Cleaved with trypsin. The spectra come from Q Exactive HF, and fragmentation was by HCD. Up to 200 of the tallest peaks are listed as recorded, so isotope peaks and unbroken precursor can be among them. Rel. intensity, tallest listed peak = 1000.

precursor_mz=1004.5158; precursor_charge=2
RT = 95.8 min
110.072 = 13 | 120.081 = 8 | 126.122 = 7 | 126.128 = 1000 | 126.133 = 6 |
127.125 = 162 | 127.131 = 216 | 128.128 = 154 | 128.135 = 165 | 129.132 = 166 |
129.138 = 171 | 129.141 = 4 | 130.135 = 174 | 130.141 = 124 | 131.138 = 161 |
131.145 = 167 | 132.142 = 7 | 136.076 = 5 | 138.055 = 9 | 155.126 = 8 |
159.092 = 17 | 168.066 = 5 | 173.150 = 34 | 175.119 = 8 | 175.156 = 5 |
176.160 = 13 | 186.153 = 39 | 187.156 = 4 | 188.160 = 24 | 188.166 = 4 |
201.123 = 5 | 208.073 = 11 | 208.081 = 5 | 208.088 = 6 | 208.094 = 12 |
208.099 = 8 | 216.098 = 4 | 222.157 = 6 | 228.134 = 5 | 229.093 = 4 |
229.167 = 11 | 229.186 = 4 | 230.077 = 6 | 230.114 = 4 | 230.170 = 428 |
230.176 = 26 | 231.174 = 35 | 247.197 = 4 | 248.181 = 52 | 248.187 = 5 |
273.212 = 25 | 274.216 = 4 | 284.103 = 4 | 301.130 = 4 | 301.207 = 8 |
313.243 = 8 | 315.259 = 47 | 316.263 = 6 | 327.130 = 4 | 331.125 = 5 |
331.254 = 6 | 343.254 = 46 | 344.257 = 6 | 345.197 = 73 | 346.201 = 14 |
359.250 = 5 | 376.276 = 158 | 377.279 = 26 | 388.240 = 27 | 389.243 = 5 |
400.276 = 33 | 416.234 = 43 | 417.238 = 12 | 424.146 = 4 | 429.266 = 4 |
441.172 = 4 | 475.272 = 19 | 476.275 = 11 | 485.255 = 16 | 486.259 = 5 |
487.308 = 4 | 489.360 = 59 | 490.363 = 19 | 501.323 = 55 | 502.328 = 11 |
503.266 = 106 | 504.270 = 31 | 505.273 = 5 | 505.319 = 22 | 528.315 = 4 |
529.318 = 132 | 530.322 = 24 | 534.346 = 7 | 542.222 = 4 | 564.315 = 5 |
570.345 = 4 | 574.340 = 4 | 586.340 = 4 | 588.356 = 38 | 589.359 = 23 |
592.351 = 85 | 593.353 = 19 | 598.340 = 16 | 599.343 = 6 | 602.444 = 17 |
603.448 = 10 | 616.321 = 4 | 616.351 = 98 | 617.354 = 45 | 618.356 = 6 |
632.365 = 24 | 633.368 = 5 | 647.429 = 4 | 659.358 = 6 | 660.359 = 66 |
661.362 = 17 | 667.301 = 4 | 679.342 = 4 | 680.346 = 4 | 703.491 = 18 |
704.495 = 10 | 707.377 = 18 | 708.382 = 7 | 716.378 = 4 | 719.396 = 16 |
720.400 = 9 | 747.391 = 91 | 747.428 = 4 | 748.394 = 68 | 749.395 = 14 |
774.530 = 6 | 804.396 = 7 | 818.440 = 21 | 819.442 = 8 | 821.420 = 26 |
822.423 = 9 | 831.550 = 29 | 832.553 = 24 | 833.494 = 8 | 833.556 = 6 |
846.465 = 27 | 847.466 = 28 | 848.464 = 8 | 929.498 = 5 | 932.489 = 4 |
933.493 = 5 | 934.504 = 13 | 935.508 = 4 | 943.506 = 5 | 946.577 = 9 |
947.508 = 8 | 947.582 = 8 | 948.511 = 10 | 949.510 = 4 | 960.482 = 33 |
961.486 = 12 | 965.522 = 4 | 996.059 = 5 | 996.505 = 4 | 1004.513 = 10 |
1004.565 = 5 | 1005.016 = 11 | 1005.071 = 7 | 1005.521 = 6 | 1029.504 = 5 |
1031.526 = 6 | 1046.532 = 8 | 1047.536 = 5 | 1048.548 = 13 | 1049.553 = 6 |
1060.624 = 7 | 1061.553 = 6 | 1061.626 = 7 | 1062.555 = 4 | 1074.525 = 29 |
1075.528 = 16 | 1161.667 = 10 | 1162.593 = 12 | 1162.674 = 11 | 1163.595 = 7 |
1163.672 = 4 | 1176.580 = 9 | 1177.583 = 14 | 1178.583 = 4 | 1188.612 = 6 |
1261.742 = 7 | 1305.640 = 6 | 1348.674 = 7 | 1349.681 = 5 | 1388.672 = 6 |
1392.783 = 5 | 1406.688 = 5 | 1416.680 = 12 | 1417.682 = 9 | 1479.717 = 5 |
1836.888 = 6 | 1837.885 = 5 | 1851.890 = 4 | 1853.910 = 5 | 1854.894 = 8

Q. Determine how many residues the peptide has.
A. The peptide has 13 residues.

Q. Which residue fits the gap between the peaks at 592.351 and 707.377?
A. It works out to 115.026, which fits aspartate (D) (residue mass 115.027).

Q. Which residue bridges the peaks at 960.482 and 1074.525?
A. A gap of 114.043 fits asparagine (N), residue mass 114.043.

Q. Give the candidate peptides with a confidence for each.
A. [TMT6plex]-LGEMWNNLNDSEK[TMT6plex] [firm]

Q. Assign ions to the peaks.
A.
  126.12 reporter
  126.13 reporter
  126.13 reporter
  127.13 reporter
  127.13 reporter
  128.13 reporter
  128.14 reporter
  129.13 reporter
  129.14 reporter
  129.14 reporter
  130.14 reporter
  130.14 reporter
  131.14 reporter
  131.15 reporter
  132.14 reporter isotope
  159.09 imm. W
  230.17 cleaved tag
  231.17 cleaved tag isotope
  315.26 a1
  316.26 a1 isotope
  343.25 b1
  344.26 b1 isotope
  359.25 y1-NH3
  376.28 y1
  377.28 y1 isotope
  400.28 b2
  487.31 y2-H2O
  501.32 a3
  502.33 a3 isotope
  505.32 y2
  529.32 b3
  530.32 b3 isotope
  574.34 y3-H2O
  592.35 y3
  593.35 y3 isotope
  632.37 a4
  633.37 a4 isotope
  660.36 b4
  661.36 b4 isotope
  707.38 y4
  708.38 y4 isotope
  804.40 y5-NH3
  821.42 y5
  822.42 y5 isotope
  932.49 a6
  934.50 y6
  935.51 y6 isotope
  960.48 b6
  961.49 b6 isotope
  1004.51 prec²⁺
  1005.02 prec²⁺ isotope
  1005.52 prec²⁺ 2nd isotope
  1031.53 y7-NH3
  1046.53 a7
  1047.54 a7 isotope
  1048.55 y7
  1049.55 y7 isotope
  1074.53 b7
  1075.53 b7 isotope
  1162.59 y8
  1163.60 y8 isotope
  1348.67 y9
  1349.68 y9 isotope
  1416.68 b10
  1417.68 b10 isotope
  1479.72 y10
Likely also present: [TMT6plex]-DASLMVTNDGATILK[TMT6plex] (2+), giving b2 416.23, y2 489.36, b3 503.27, y3 602.44, b4 616.35, y4 703.49, b5 747.39, y5 774.53, y6 831.55, b6 846.47, y7 946.58, b7 947.51, y8 1060.62, b8 1061.55, y9 1161.67, b9 1176.58